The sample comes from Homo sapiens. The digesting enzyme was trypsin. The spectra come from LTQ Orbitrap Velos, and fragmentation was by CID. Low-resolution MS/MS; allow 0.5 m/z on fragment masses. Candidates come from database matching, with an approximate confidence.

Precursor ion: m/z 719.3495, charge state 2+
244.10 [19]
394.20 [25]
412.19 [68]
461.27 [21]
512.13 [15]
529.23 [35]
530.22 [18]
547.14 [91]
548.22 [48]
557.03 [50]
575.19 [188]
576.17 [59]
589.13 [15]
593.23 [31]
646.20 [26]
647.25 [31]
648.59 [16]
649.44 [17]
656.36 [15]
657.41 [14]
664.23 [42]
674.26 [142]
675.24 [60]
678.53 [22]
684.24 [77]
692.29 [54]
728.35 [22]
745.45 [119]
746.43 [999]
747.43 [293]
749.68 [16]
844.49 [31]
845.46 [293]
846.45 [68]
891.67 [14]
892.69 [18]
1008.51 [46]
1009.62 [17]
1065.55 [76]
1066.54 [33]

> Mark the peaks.
461.27 (y3+); 649.44 (y5+); 746.43 (y6+); 845.46 (y7+); 1008.51 (y8+); 1065.55 (y9+); 244.10 (b3+); 593.23 (b6+); 692.29 (b7+); 728.35 (y6-H2O+); 412.19 (b5-H2O+); 575.19 (b6-H2O+); 674.26 (b7-H2O+); 664.23 (a7+); 576.17 (b6-H2O+ 13C); 675.24 (b7-H2O+ 13C); 747.43 (y6+ 13C); 846.45 (y7+ 13C); 1009.62 (y8+ 13C); 1066.54 (y9+ 13C)

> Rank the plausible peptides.
EGGEGYVPTSYLR[Label:13C(6)15N(4)], probability 0.99

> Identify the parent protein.
Cdc42-interacting protein 4 (TRIP10, Q15642), residues 585 to 597.